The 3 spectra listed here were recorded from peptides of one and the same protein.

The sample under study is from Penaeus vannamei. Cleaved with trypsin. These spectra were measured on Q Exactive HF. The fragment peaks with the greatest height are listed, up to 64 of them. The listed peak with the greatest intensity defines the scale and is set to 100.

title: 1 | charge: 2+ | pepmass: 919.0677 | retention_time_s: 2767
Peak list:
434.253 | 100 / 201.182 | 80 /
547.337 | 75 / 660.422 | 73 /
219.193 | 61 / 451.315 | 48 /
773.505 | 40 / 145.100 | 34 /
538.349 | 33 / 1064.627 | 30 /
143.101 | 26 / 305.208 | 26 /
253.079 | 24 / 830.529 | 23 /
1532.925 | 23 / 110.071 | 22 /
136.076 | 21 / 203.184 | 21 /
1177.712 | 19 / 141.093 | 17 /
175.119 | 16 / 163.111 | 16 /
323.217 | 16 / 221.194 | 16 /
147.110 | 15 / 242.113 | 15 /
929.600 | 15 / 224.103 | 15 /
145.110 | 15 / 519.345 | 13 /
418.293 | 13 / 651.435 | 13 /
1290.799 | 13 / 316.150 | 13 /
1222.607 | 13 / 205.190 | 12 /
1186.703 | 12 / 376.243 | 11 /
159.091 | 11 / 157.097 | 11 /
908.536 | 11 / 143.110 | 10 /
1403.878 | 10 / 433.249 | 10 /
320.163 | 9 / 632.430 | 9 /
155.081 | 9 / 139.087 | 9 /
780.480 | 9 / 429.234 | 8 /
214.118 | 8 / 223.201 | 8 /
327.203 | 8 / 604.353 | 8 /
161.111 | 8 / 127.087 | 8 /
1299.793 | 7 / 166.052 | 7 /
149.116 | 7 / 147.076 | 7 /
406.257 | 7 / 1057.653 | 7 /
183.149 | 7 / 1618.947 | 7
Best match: (+304.21)-EIIIGVQEISK(+304.21) (99%)
Peaks accounted for: [(451.315, "y1"), (538.349, "y2"), (651.435, "y3"), (780.480, "y4"), (908.536, "y5"), (1064.627, "y7"), (1177.712, "y8"), (1290.799, "y9"), (1403.878, "y10"), (434.253, "b1"), (547.337, "b2"), (660.422, "b3"), (773.505, "b4"), (830.529, "b5"), (929.600, "b6"), (1057.653, "b7"), (1186.703, "b8"), (1299.793, "b9"), (406.257, "a1"), (519.345, "a2"), (632.430, "a3"), (157.097, "int GV")]

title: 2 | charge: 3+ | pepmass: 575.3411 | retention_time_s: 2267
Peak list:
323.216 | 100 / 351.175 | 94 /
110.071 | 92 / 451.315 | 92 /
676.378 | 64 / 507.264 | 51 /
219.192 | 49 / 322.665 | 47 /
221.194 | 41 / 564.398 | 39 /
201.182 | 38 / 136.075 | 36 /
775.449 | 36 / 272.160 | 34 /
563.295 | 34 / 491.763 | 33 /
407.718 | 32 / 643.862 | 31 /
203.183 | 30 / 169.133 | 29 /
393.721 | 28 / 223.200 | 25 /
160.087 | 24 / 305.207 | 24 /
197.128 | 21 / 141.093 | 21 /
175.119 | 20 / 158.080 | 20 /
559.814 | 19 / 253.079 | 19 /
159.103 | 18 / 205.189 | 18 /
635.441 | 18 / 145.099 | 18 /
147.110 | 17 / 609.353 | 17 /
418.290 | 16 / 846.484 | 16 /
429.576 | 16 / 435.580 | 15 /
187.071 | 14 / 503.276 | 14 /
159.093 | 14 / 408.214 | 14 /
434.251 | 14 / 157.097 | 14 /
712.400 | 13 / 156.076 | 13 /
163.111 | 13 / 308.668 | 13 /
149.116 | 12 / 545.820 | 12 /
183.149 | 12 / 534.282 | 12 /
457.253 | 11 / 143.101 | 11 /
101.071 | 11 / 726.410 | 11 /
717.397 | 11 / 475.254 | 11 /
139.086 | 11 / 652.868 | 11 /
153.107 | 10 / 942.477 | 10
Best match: (+304.21)-EELVADQALK(+304.21) (99%)
Peaks accounted for: [(451.315, "y1"), (564.398, "y2"), (635.441, "y3"), (434.251, "b1"), (563.295, "b2"), (676.378, "b3"), (775.449, "b4"), (846.484, "b5"), (101.071, "imm. Q")]

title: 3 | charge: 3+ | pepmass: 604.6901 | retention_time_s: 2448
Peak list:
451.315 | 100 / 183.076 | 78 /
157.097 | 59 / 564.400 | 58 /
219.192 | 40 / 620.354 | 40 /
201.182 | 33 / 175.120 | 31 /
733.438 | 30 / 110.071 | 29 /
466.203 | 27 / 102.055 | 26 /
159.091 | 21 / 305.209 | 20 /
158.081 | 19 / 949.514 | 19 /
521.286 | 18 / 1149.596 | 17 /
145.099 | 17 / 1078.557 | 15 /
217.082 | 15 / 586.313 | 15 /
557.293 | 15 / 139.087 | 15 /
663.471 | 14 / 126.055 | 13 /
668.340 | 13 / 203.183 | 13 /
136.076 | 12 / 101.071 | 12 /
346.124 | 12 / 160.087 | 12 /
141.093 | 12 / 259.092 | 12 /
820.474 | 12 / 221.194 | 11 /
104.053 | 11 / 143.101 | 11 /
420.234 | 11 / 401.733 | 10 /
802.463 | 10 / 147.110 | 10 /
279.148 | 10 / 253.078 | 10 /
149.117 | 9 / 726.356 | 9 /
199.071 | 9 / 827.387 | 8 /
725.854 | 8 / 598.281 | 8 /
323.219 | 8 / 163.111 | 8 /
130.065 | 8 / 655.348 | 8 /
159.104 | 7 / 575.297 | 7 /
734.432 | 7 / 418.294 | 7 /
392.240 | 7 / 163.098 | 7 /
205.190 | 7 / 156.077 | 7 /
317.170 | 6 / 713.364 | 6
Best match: (+304.21)-SEVLSEEAVLK(+304.21) (99%)
Peaks accounted for: [(451.315, "y1"), (564.400, "y2"), (663.471, "y3"), (392.240, "b1"), (521.286, "b2"), (620.354, "b3"), (733.438, "b4"), (820.474, "b5"), (949.514, "b6"), (1078.557, "b7"), (1149.596, "b8"), (802.463, "b5-H2O"), (346.124, "int SEE"), (102.055, "imm. E")]

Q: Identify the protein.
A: Putative hfb2 protein (C7M84_016463, A0A3R7PAX5).

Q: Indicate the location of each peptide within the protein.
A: EIIIGVQEISK (329-339), EELVADQALK (366-375), SEVLSEEAVLK (425-435).

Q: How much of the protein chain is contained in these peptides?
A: The peptides cover 32 of the 476 residues, i.e. 7%.